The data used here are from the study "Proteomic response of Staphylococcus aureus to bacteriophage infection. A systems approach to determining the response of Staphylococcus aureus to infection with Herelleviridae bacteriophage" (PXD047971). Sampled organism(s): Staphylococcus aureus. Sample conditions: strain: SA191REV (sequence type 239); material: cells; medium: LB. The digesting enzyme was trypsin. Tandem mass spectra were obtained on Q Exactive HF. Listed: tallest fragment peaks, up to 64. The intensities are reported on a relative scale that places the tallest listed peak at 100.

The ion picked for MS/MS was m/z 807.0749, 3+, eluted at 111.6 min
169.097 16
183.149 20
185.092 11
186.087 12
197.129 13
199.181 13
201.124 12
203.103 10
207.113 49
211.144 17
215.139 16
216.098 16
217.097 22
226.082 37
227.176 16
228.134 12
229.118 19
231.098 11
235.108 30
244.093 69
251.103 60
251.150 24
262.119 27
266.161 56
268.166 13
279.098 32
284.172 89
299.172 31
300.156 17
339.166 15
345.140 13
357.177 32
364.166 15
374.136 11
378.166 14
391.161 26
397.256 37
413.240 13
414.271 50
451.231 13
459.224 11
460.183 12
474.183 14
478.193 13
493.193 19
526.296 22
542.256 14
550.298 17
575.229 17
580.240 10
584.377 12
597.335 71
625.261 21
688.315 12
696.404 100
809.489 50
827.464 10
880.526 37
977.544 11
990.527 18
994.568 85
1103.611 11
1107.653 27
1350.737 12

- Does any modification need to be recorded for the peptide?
  None to report.

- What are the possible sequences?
  FSFNELTTENEINAIVAEIHK
How sure: 99%

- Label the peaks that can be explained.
  185.092 -> int(TT-H2O), 186.087 -> int(NA), 197.129 -> int(LT-H2O), 203.103 -> int(TT), 207.113 -> a2+, 215.139 -> int(LT), 216.098 -> int(NE-CO), 217.097 -> b2-H2O+, 226.082 -> int(NE-H2O), 228.134 -> int(IN), 231.098 -> int(TE), 235.108 -> b2+, 244.093 -> int(NE), 251.150 -> int(IH), 262.119 -> int(FN), 266.161 -> y2-H2O+, 284.172 -> y2+, 299.172 -> y5++, 300.156 -> int(VAE), 339.166 -> int(NEL-H2O), 345.140 -> int(TEN), 357.177 -> int(NEL), 364.166 -> b3-H2O+, 391.161 -> int(FNE), 397.256 -> y3+, 413.240 -> int(IVAE), 451.231 -> int(AEIH), 474.183 -> int(TENE), 478.193 -> int(SFNE), 526.296 -> y4+, 597.335 -> y5+, 625.261 -> b5+, 696.404 -> y6+, 809.489 -> y7+, 880.526 -> y8+, 977.544 -> y9-NH3+, 994.568 -> y9+, 1107.653 -> y10+, 1350.737 -> y12+
Probable second peptide in the scan: DYVDIVEIGTPIIYNEGLPAVK [z=3] - 279.098 -> b2+, 378.166 -> b3+, 414.271 -> y4+, 493.193 -> b4+, 584.377 -> y6+, 827.464 -> y8+, 990.527 -> y9+, 1103.611 -> y10+